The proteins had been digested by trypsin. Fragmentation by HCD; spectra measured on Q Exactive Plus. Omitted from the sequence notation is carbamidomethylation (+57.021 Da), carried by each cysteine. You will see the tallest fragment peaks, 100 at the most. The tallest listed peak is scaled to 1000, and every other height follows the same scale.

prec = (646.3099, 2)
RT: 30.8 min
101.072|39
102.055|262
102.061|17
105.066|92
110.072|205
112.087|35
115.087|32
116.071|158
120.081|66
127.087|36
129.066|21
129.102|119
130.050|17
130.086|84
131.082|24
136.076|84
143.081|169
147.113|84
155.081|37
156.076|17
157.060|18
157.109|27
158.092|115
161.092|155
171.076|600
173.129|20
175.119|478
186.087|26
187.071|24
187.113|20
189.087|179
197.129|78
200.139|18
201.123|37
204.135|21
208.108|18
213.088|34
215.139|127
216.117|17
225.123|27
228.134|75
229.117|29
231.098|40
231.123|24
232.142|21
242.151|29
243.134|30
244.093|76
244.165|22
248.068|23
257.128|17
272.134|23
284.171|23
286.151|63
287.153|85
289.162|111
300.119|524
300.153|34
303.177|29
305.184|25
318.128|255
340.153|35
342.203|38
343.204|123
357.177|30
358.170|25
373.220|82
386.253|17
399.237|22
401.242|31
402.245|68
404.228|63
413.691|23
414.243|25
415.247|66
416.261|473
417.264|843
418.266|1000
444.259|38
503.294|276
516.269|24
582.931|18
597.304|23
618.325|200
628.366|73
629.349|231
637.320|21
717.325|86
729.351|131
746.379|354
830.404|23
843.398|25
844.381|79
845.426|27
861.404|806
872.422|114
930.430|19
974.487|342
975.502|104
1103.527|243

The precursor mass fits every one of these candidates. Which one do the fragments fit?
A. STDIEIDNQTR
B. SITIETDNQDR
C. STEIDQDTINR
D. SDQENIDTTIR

(C)
Per candidate, the matched b and y ions number 5 for A, 3 for B, 11 for C and 1 for D.

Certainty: high
Fragment annotation: 861.404 = y7, 171.076 = b2-H2O, 300.119 = b3-H2O, 175.119 = y1, 746.379 = y6, 974.487 = y8, 503.294 = y4, 102.055 = E immonium, 318.128 = b3, 1103.527 = y9, 618.325 = y5, 189.087 = b2, 161.092 = a2, 729.351 = y6-NH3, 215.139 = int(TI), 158.092 = y1-NH3, 289.162 = y2, 844.381 = y7-NH3, 197.129 = int(TI-H2O), 244.093 = int(DQ), 228.134 = int(IN), 402.245 = y3, 231.098 = int(TE), 101.072 = Q immonium, 201.123 = int(ID-CO), 112.087 = R-NH3 immonium, 213.088 = int(TE-H2O), 243.134 = int(EI), 357.177 = int(IDQ), 229.117 = int(ID), 157.109 = y1-H2O, 225.123 = int(EI-H2O), 843.398 = y7-H2O, 272.134 = y2-NH3, 200.139 = int(IN-CO)